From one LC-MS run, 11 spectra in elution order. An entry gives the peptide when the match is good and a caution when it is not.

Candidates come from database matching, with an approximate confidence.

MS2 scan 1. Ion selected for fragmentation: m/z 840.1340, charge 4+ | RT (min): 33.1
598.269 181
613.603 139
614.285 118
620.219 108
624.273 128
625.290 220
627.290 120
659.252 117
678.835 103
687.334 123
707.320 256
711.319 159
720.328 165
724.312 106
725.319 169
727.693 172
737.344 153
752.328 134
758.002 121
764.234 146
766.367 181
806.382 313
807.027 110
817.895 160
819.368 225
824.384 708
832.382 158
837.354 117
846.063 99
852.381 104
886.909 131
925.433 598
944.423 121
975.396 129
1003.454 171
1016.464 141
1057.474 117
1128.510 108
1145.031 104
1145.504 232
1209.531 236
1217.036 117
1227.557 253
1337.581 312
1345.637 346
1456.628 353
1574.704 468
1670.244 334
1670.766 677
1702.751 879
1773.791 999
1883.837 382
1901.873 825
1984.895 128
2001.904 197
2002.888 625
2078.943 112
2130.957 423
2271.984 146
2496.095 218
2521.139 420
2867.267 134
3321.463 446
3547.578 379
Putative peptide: AHQTGETVTGSGTQTQAGATQTVEQ[Deamidated]DSSHQTGR
Posterior probability: 35%
Also possible: AHQTGETVTGSGTQTQAGATQTVEQDSSHQ[Deamidated]TGR - 25%; AHQTGETVTGSGTQTQAGATQ[Deamidated]TVEQDSSHQTGR - 15%; something else - 25%
Peak labels under the best match: 614.285 = b13++, 624.273 = b6, 707.320 = b7-H2O, 720.328 = b15-NH3++, 725.319 = b7, 737.344 = y13++, 806.382 = b8-H2O, 819.368 = b17-H2O++, 824.384 = b8, 925.433 = b9, 1057.474 = b22++, 1145.031 = y22++, 1145.504 = y10, 1209.531 = b13-H2O, 1217.036 = y24++, 1227.557 = b13, 1456.628 = y13-NH3, 1574.704 = y14, 1702.751 = y16, 1773.791 = y17, 1883.837 = y18-H2O, 1901.873 = y18, 1984.895 = y19-H2O, 2002.888 = y19, 2130.957 = y20, 2271.984 = y22-NH3

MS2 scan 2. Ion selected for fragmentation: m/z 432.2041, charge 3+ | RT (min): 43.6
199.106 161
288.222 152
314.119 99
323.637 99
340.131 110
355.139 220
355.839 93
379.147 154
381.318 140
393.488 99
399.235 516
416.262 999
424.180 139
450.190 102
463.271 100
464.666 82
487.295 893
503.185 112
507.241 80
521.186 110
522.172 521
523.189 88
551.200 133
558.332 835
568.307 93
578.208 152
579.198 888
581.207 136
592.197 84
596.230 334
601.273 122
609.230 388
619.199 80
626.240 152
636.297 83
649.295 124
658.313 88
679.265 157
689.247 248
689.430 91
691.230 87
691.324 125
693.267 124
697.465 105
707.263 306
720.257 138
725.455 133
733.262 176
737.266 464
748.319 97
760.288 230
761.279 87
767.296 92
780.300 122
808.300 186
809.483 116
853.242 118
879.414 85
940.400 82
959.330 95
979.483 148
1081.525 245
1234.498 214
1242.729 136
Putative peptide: DPGLDSQAAQLR with an aluminium ion in place of three protons (+23.958 Da); the site is not settled
Posterior probability: 40%
Also possible: something else - 60%
Peak labels: 399.235 = y3-NH3, 416.262 = y3, 487.295 = y4, 522.172 = b5, 558.332 = y5, 737.266 = b7, 780.300 = a8, 808.300 = b8

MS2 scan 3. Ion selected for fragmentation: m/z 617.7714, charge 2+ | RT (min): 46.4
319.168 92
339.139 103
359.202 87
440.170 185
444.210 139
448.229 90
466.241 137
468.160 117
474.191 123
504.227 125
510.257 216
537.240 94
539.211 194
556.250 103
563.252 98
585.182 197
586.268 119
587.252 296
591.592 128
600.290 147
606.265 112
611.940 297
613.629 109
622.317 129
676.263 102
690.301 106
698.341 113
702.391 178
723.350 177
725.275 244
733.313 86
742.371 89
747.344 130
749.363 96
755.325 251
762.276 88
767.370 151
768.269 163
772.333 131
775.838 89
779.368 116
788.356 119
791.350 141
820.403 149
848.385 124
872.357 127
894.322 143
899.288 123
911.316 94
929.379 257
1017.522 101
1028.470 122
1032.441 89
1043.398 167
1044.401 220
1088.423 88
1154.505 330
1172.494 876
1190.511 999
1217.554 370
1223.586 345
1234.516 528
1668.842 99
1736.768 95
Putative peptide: KDAEAWFTSR and an aluminium ion in place of three protons (+23.958 Da), position not fixed by the fragments
Posterior probability: 35%
Also possible: something else - 65%
Peak labels: 468.160 = b4, 510.257 = y4, 539.211 = b5, 725.275 = b6, 749.363 = y6-H2O, 767.370 = y6, 872.357 = b7, 1043.398 = b9-NH3, 1088.423 = y9-H2O

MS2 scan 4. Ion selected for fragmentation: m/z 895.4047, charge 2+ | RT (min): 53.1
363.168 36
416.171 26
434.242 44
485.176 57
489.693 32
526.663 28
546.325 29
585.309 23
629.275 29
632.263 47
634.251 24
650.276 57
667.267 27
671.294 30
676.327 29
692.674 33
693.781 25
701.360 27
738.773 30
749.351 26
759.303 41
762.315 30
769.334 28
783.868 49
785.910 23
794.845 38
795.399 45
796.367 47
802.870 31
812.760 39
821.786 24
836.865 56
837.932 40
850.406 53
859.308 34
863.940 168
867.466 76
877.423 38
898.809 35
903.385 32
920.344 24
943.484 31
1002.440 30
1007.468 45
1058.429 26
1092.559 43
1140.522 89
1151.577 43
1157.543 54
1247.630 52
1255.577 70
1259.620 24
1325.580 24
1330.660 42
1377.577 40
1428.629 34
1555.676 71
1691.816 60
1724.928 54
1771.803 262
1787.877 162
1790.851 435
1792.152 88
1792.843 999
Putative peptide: AYQATDPSSVVSVGGGS[Phospho]K
Posterior probability: 30%
Also possible: something else - 70%
Peak labels: 363.168 = b3, 485.176 = y5, 632.263 = b6-H2O, 650.276 = b6, 769.334 = y16-H2O++, 903.385 = b9-H2O, 1002.440 = b10-H2O, 1140.522 = y12, 1255.577 = y13, 1555.676 = y16

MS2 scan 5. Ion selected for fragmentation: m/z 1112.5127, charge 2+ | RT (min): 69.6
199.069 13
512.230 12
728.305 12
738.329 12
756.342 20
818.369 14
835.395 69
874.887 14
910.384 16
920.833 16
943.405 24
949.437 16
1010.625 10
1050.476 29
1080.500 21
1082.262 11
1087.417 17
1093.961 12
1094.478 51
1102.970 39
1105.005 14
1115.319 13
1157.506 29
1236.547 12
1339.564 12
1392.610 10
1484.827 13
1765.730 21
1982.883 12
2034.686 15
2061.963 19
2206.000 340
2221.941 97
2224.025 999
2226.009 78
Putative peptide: QLN[Deamidated]SESLSQWTNPSTM[Oxidation]ANAK
Posterior probability: 80%
Also possible: something else - 20%
Peak labels: 756.342 = b7-NH3, 818.369 = y8-NH3, 835.395 = y8, 949.437 = y9, 1050.476 = y10, 1157.506 = b10-NH3, 1236.547 = y11, 1982.883 = y18

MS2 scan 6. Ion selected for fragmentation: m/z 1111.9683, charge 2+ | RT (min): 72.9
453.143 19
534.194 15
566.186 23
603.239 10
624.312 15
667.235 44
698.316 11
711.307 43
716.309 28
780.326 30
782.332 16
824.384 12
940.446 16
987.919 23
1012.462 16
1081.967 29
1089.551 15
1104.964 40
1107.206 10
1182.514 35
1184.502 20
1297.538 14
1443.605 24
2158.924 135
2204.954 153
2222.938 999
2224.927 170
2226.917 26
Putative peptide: TM[Dioxidation]GMVDIFNGDADLSGM[Oxidation]TGSR
Posterior probability: 20%
Also possible: TMGM[Dioxidation]VDIFNGDADLSGM[Oxidation]TGSR - 20%; something else - 60%
Peak labels under the best match: 453.143 = b4, 534.194 = b5-H2O, 667.235 = b6, 711.307 = y7, 780.326 = b7, 824.384 = y8, 1182.514 = y12, 1443.605 = y14

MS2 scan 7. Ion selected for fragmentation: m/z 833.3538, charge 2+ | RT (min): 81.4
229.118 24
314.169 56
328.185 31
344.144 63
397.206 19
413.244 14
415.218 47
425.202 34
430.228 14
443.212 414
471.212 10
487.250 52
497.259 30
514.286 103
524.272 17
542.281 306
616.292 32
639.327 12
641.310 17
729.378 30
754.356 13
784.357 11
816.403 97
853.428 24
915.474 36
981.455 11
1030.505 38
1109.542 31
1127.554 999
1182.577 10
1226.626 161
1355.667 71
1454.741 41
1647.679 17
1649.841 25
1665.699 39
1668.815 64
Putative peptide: DSLLQDGEFSM[Oxidation]DLR with an aluminium ion in place of three protons (+23.958 Da) (unlocalised)
Posterior probability: 40%
Also possible: something else - 60%
Peak labels: 784.357 = y6, 1665.699 = precursor

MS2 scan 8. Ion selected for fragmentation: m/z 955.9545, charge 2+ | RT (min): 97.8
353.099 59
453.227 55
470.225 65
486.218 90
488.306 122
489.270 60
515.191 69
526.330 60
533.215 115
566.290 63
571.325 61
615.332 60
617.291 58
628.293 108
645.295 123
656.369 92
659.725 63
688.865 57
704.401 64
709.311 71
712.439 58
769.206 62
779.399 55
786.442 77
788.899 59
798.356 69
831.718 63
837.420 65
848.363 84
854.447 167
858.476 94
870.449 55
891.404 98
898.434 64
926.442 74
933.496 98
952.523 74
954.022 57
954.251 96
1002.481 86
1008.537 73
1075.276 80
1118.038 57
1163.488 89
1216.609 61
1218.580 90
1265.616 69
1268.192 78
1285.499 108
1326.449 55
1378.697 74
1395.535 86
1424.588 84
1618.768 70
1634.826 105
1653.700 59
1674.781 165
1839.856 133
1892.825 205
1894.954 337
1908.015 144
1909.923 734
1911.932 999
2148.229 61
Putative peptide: M[Oxidation]QQQLDEYQELLDIK via the M+1 peak
Posterior probability: 60%
Also possible: M[Oxidation]QQQ[Deamidated]LDEYQELLDIK - 5%; something else - 35%
Peak labels under the best match: 488.306 = y4, 515.191 = b4-NH3, 645.295 = b5, 858.476 = y7, 1265.616 = y10, 1378.697 = y11, 1634.826 = y13

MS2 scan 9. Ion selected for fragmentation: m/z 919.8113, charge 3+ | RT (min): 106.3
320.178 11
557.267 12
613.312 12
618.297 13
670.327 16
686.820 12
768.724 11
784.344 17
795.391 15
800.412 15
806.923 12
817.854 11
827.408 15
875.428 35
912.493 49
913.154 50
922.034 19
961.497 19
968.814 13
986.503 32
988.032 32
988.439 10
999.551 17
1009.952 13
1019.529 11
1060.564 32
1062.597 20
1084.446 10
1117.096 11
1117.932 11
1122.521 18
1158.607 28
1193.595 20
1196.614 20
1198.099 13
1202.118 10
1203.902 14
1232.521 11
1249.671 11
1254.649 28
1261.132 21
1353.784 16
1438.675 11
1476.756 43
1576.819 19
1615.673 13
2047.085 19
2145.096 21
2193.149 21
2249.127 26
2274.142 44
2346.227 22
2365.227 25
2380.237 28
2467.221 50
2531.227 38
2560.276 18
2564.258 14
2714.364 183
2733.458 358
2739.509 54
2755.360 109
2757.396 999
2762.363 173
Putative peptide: LLEQEFADVIVKPHDPATVDEVLR with an aluminium ion in place of three protons (+23.958 Da); the site is not settled
Posterior probability: 40%
Also possible: something else - 60%
Peak labels: 613.312 = b5, 686.820 = y12++, 800.412 = y14++, 999.551 = y9, 1158.607 = b10, 2145.096 = y19, 2274.142 = y20, 2531.227 = y22, 2757.396 = precursor

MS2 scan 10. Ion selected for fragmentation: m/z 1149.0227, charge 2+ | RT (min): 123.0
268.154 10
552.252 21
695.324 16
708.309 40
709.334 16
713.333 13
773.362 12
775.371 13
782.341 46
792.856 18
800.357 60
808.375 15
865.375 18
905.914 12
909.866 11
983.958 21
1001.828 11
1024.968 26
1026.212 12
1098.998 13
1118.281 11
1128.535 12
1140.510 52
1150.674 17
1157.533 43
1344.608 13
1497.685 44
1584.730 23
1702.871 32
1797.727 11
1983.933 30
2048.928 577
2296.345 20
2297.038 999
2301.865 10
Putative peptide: TFP[Oxidation]GFFSPM[Oxidation]LGEFVSETESR
Posterior probability: 30%
Also possible: TFP[Oxidation]GFFSP[Oxidation]MLGEFVSETESR - 5%; something else - 65%
Peak labels under the best match: 695.324 = b6-H2O, 708.309 = y6, 713.333 = b6, 782.341 = b7-H2O, 792.856 = y14++, 800.357 = b7, 1024.968 = y18++, 1140.510 = y10, 1157.533 = b10, 1497.685 = y13, 1584.730 = y14, 2048.928 = y18, 2297.038 = precursor

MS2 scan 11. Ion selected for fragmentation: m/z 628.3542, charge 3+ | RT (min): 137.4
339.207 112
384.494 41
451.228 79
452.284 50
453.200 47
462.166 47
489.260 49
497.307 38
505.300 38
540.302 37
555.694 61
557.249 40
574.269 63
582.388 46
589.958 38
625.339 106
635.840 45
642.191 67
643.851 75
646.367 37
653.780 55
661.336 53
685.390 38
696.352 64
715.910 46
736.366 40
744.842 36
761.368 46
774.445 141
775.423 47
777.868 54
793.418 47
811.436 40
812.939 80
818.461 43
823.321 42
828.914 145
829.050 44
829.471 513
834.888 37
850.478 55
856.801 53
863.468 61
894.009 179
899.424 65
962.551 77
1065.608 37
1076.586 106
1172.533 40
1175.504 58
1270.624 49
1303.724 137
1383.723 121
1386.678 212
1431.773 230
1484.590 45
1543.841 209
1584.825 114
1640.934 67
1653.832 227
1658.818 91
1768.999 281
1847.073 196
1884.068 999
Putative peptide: no peptide assigned

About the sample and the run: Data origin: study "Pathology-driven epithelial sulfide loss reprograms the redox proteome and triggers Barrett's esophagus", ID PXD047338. Organism of origin: Homo sapiens. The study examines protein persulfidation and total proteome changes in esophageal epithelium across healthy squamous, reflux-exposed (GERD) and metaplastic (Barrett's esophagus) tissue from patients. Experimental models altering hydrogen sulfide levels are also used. Conditions of this sample: material: esophageal biopsy. Enzyme used for proteolysis: trypsin. The instrument in this experiment was timsTOF Pro 2.